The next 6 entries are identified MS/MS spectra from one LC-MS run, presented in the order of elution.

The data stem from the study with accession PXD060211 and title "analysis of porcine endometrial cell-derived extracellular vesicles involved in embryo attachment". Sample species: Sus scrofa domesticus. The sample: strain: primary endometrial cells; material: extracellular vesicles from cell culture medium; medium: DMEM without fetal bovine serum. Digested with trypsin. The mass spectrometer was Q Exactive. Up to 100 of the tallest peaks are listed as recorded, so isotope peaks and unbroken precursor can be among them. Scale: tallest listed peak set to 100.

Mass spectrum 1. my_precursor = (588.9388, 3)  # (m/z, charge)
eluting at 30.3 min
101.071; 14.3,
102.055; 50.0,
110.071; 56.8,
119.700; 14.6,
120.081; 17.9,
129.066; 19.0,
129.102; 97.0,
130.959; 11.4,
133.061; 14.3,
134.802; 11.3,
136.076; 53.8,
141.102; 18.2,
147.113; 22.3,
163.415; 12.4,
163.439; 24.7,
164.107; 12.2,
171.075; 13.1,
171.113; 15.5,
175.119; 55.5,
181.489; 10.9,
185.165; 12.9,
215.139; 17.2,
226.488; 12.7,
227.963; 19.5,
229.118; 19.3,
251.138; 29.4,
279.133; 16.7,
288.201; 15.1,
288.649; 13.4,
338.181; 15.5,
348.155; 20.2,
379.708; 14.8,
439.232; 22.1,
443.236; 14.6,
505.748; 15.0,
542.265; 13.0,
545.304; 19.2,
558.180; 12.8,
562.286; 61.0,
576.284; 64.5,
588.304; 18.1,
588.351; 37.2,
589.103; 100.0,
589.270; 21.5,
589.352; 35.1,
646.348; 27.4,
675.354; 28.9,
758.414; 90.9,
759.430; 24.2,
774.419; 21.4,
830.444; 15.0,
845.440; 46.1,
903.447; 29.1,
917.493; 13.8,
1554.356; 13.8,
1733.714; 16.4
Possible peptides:
1. EEM[Oxidation]QNNVEVVHTYR isolated at M+1 | high, 85%
2. other | very low, 15%
Mods: oxidation on M3 | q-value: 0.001
What each peak is: 175.119 y1, 338.181 y2, 439.232 y3, 576.284 y4, 288.649 y4^2, 675.354 y5, 774.419 y6, 443.236 y7-18^2, 102.055 a1, 101.071 immonium Q, 110.071 immonium H, 136.076 immonium Y

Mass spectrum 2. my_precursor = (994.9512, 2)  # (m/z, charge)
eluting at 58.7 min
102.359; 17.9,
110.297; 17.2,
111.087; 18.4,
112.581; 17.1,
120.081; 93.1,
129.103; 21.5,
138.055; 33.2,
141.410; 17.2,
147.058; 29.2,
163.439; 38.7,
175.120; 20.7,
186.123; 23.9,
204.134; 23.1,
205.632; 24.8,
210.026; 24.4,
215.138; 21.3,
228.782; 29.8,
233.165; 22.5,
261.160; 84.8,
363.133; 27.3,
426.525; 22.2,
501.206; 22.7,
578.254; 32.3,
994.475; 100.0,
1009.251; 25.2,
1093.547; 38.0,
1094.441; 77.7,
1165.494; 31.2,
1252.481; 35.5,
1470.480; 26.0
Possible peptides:
1. FLSTLC[+71.0371]SADVC[+71.0371]QC[+71.0371]AEGK isolated at M+1 | high, 85%
2. other | very low, 15%
What each peak is: 204.134 y2, 578.254 y5, 1094.441 y9, 1165.494 y10, 261.160 b2, 129.103 y1-18, 186.123 y2-18, 233.165 a2, 120.081 immonium F

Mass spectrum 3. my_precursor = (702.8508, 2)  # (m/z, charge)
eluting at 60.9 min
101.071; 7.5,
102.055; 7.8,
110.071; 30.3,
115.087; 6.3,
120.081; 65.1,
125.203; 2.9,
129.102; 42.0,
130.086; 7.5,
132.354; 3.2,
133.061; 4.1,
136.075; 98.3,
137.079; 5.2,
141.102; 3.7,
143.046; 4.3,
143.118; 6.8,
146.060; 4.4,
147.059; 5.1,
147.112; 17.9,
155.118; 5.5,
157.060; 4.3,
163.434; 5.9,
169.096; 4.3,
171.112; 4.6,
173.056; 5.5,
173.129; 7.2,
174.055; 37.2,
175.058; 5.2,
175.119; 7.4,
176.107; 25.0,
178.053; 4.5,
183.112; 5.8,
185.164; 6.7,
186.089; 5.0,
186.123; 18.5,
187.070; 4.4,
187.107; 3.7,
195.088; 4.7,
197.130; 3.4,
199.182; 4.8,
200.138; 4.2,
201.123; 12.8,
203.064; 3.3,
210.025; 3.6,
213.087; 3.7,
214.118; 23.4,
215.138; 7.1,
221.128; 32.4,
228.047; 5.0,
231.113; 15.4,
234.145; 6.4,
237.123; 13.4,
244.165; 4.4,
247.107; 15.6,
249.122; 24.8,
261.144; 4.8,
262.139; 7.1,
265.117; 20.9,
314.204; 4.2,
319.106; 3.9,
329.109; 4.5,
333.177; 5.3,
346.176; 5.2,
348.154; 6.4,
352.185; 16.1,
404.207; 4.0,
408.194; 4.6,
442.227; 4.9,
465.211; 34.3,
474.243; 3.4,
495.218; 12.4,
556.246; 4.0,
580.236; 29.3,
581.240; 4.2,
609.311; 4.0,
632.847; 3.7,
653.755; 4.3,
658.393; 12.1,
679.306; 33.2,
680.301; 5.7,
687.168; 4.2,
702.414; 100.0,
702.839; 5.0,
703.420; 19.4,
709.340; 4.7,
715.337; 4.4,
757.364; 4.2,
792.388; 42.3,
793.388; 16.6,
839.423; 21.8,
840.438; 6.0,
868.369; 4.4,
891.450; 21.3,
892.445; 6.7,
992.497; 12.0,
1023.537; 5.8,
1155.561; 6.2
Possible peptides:
1. FTYTVLVDGC[+71.0371]SK isolated at M+1 | high, 90%
What each peak is: 147.112 y1, 234.145 y2, 408.194 y3, 465.211 y4, 580.236 y5, 679.306 y6, 792.388 y7, 891.450 y8, 992.497 y9, 1155.561 y10, 249.122 b2, 129.102 y1-18, 130.086 y1-17, 231.113 b2-18, 495.218 b4-18, 221.128 a2, 173.056 int DG, 173.129 int TV-28, 183.112 int TV-18, 201.123 int TV, 237.123 int TY-28, 247.107 int TY-18, 265.117 int TY, 314.204 int TVL, 319.106 int GC[+71.0371]S, 120.081 immonium F, 136.075 immonium Y, 137.079 immonium Y M+1, 581.240 y5 M+1, 793.388 y7 M+1

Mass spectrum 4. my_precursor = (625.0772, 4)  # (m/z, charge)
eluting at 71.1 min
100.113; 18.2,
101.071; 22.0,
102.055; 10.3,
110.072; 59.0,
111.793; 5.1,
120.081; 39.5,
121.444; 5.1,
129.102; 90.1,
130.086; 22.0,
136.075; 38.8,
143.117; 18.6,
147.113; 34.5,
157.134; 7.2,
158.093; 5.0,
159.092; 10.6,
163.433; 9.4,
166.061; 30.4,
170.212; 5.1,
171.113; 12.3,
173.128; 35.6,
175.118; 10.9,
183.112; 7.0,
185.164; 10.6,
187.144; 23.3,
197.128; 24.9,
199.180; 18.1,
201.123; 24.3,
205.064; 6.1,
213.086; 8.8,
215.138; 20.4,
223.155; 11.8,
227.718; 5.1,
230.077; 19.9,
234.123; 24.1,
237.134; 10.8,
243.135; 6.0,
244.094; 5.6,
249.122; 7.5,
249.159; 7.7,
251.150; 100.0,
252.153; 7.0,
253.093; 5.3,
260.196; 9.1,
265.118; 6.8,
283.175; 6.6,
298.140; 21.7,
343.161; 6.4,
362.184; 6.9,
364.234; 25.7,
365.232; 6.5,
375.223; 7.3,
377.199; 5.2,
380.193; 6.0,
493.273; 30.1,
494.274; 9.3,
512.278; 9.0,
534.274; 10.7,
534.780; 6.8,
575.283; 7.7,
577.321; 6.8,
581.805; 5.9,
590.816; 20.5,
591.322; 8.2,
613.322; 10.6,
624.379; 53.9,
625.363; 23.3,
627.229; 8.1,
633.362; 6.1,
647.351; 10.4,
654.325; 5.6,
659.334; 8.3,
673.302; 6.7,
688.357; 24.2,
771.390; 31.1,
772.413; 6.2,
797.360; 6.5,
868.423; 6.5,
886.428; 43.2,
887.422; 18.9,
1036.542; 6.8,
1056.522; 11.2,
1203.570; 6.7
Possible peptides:
1. LHLEPGKEYLIM[Oxidation]GLDGTTHDLK isolated at M+1 | very high, 99%
Mods: oxidation on M12 | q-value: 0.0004
What each peak is: 147.113 y1, 260.196 y2, 375.223 y3, 512.278 y4, 613.322 y5, 771.390 y7, 886.428 y8, 1056.522 y10, 1203.570 y11, 251.150 b2, 364.234 b3, 493.273 b4, 647.351 b6, 534.274 b9^2, 590.816 b10^2, 129.102 y1-18, 130.086 y1-17, 494.274 y4-18, 377.199 y7-18^2, 868.423 y8-18, 581.805 b10-18^2, 223.155 a2, 143.117 int GL-28, 171.113 int GL, 205.064 int M[Oxidation]G, 215.138 int LE-28, 243.135 int LE, 253.093 int HD, 283.175 int PGK, 343.161 int GLDG, 380.193 int HLE, 575.283 int PGKEY, 102.055 immonium E, 110.072 immonium H, 136.075 immonium Y, 252.153 b2 M+1, 534.780 b9^2 M+1, 591.322 b10^2 M+1

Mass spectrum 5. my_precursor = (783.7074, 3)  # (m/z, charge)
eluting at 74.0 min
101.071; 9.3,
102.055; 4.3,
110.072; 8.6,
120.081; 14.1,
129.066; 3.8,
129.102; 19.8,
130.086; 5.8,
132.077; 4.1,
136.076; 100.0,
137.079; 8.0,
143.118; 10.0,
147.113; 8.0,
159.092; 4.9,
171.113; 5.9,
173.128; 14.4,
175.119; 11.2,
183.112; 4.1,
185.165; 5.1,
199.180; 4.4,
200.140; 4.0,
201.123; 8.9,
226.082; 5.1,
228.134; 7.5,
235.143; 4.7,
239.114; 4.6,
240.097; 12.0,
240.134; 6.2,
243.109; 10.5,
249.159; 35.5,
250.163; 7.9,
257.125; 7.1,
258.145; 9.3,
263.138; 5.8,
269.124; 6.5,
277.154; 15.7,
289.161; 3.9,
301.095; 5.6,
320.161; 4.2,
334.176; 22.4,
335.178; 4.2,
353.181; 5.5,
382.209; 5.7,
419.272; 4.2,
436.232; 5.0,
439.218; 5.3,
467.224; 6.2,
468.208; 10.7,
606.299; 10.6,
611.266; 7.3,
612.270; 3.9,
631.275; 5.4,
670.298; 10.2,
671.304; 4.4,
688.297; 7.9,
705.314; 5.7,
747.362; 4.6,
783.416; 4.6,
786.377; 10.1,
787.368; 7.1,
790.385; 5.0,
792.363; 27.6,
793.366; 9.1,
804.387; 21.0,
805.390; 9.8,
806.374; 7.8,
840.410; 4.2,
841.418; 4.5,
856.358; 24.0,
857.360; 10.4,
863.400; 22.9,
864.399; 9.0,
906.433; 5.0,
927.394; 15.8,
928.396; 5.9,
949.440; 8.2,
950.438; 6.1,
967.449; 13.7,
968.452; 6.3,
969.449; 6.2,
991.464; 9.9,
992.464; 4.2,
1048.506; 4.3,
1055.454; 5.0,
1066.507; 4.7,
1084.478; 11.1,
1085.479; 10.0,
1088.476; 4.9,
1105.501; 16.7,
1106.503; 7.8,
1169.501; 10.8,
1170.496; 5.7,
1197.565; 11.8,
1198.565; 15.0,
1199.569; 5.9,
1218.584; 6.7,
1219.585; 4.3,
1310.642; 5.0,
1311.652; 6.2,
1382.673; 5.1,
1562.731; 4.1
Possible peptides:
1. QQLDYGVYVINQAGESM[Oxidation]FNR isolated at M+1 | very high, 99%
Mods: oxidation on M17 | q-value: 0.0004
What each peak is: 175.119 y1, 289.161 y2, 436.232 y3, 670.298 y5, 856.358 y7, 927.394 y8, 1055.454 y9, 1169.501 y10, 257.125 b2, 705.314 b6, 804.387 b7, 967.449 b8, 1066.507 b9, 606.299 y5-64, 792.363 y7-64, 863.400 y8-64, 1105.501 y10-64, 1218.584 y11-64, 239.114 b2-18, 240.097 b2-17, 353.181 b3-17, 467.224 b4-18, 468.208 b4-17, 631.275 b5-17, 688.297 b6-17, 786.377 b7-18, 787.368 b7-17, 949.440 b8-18, 1048.506 b9-18, 101.071 a1, 129.066 int AG, 200.140 int IN-28, 228.134 int IN, 235.143 int VY-28, 243.109 int NQ, 263.138 int VY, 320.161 int YGV, 102.055 immonium E, 120.081 immonium F, 136.076 immonium Y, 137.079 immonium Y M+1, 671.304 y5 M+1, 793.366 y7-64 M+1, 805.390 b7 M+1, 857.360 y7 M+1, 864.399 y8-64 M+1, 928.396 y8 M+1, 950.438 b8-18 M+1, 968.452 b8 M+1, 969.449 b8 M+2, 1106.503 y10-64 M+1, 1170.496 y10 M+1, 1219.585 y11-64 M+1

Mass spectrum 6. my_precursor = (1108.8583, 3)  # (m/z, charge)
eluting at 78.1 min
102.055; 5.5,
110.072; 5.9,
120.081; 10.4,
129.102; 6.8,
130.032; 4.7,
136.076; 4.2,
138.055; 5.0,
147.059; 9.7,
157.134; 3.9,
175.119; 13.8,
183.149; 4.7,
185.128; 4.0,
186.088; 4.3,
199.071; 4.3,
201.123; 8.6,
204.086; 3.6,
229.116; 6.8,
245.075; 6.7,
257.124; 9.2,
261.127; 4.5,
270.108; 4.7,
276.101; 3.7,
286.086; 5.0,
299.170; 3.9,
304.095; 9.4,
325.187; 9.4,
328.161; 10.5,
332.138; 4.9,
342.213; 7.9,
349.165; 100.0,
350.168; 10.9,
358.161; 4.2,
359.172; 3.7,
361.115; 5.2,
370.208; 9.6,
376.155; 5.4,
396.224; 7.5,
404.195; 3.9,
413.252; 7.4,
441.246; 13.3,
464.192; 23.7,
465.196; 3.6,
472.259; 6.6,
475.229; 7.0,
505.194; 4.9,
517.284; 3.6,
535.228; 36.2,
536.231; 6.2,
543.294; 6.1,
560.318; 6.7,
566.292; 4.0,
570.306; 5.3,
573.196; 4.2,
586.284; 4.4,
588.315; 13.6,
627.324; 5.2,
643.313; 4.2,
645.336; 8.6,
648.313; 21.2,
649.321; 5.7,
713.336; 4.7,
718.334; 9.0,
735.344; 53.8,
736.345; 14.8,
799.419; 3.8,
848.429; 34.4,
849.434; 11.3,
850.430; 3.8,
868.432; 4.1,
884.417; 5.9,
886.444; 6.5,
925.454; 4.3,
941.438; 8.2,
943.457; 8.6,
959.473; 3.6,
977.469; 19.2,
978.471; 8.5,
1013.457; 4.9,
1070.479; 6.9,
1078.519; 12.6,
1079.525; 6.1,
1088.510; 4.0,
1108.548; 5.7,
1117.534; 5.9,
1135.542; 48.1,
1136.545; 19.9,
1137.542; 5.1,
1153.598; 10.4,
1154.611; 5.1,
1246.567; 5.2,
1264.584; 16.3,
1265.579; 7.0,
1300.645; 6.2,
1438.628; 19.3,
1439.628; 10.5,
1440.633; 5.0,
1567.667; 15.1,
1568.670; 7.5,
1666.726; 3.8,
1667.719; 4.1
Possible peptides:
1. ALGGAAFGPGSGPIM[+15.9949]LDEVEC[+71.0371]EGTELSLADC[+71.0371]R isolated at M+1 | high, 90%
What each peak is: 175.119 y1, 349.165 y2, 464.192 y3, 535.228 y4, 648.313 y5, 735.344 y6, 848.429 y7, 977.469 y8, 1078.519 y9, 1135.542 y10, 1264.584 y11, 1438.628 y12, 1567.667 y13, 1666.726 y14, 185.128 b2, 299.170 b4, 370.208 b5, 441.246 b6, 588.315 b7, 645.336 b8, 886.444 b11, 943.457 b12, 1153.598 b14, 1300.645 b15, 332.138 y2-17, 359.172 y6-18^2, 1117.534 y10-18, 1246.567 y11-18, 570.306 b7-18, 627.324 b8-18, 868.432 b11-18, 925.454 b12-18, 157.134 a2, 342.213 a5, 413.252 a6, 560.318 a7, 186.088 int GGA, 201.123 int LS, 245.075 int DE, 257.124 int GGAA, 261.127 int IM[+15.9949], 276.101 int EC[+71.0371]-28, 286.086 int EC[+71.0371]-18, 304.095 int EC[+71.0371], 358.161 int LDE, 361.115 int C[+71.0371]EG, 376.155 int M[+15.9949]LD, 505.194 int M[+15.9949]LDE, 102.055 immonium E, 120.081 immonium F, 350.168 y2 M+1, 465.196 y3 M+1, 536.231 y4 M+1, 649.321 y5 M+1, 736.345 y6 M+1, 849.434 y7 M+1, 850.430 y7 M+2, 978.471 y8 M+1, 1079.525 y9 M+1, 1136.545 y10 M+1, 1137.542 y10 M+2, 1154.611 b14 M+1, 1265.579 y11 M+1, 1439.628 y12 M+1, 1440.633 y12 M+2, 1568.670 y13 M+1, 1667.719 y14 M+1